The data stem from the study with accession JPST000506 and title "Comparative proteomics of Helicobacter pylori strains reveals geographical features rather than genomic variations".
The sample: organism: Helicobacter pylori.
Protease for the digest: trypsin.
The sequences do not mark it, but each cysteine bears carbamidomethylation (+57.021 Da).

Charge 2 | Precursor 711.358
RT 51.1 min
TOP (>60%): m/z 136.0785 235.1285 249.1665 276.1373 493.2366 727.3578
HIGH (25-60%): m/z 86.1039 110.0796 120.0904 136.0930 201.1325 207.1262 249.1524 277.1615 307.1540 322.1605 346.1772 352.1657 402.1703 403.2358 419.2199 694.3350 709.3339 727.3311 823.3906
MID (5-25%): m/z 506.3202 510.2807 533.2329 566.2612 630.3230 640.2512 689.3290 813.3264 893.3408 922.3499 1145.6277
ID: YLSAFLPHSVCK
Match confidence: 90%
Modifications: only the fixed ones
Molecular formula: C66H100N16O17S
Theoretical neutral mass: 1420.7173 Da
Bonds covered: 5 of 11
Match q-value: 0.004
Measured neutral mass: 1420.701 Da
Peak assignments:
307.1540: y2
493.2366: y4
630.3230: y5
727.3578: y6
1145.6277: y10
277.1615: b2
709.3339: y6-H2O
823.3906: y7-NH3
346.1772: b3-H2O
249.1665: a2
322.1605: internal PHS
136.0785: imm(Y)